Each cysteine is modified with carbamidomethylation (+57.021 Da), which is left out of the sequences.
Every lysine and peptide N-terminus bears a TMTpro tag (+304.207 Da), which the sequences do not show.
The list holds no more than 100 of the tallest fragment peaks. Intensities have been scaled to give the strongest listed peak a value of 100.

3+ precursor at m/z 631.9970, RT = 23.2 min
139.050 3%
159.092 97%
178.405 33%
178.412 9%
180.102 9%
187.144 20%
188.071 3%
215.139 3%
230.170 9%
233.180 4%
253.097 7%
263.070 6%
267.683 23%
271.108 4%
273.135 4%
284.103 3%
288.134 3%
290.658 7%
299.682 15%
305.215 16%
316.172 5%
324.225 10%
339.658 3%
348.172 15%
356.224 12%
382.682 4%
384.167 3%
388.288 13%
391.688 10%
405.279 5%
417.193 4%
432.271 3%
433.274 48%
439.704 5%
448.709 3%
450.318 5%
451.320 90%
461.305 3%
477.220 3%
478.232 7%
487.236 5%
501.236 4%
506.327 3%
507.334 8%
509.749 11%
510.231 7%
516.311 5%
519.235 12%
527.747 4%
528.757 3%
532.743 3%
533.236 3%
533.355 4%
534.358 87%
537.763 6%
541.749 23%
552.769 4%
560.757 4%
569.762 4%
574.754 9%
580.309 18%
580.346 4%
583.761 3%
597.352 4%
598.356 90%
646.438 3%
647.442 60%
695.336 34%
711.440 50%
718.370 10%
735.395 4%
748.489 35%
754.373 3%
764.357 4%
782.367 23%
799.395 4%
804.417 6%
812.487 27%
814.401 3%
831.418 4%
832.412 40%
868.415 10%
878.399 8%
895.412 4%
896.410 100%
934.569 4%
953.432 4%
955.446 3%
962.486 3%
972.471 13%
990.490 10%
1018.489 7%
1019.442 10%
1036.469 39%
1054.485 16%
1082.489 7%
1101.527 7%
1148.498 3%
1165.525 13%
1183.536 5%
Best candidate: QM(+15.99)DSNWTLM(+15.99)K - 99%
Modifications: oxidation on M2 and oxidation on M9; Theoretical neutral mass: 1892.9622 Da; Mass error: +3.7 ppm; Intensity explained: 69%; Cleavages seen: 9 of 9; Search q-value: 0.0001; Protein: Xaa-Pro aminopeptidase 1 (XPNPEP1, Q9NQW7); Taxon: Homo sapiens; Order taken from the database: none
Fragment assignments:
* 451.320 = y1
* 598.356 = y2
* 299.682 = y2(2+)
* 711.440 = y3
* 356.224 = y3(2+)
* 812.487 = y4
* 433.274 = b1
* 580.309 = b2
* 695.336 = b3
* 782.367 = b4
* 896.410 = b5
* 1082.489 = b6
* 1183.536 = b7
* 534.358 = y2-64
* 580.346 = y2-18
* 267.683 = y2-64(2+)
* 647.442 = y3-64
* 324.225 = y3-64(2+)
* 748.489 = y4-64
* 934.569 = y5-64
* 516.311 = b2-64
* 718.370 = b4-64
* 764.357 = b4-18
* 832.412 = b5-64
* 878.399 = b5-18
* 1018.489 = b6-64
* 1165.525 = b7-18
* 405.279 = a1
* 754.373 = a4
* 868.415 = a5
* 187.144 = internal TL-28
* 215.139 = internal TL
* 263.070 = internal M(+15.99)D
* 288.134 = internal WT
* 159.092 = immonium W
* 305.215 = cleaved tag

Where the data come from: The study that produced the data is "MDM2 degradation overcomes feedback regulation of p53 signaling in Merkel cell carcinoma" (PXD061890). Species of origin: Homo sapiens. Enzyme used for proteolysis: trypsin. The mass spectrometer used was Orbitrap Fusion Lumos, with HCD as the fragmentation method.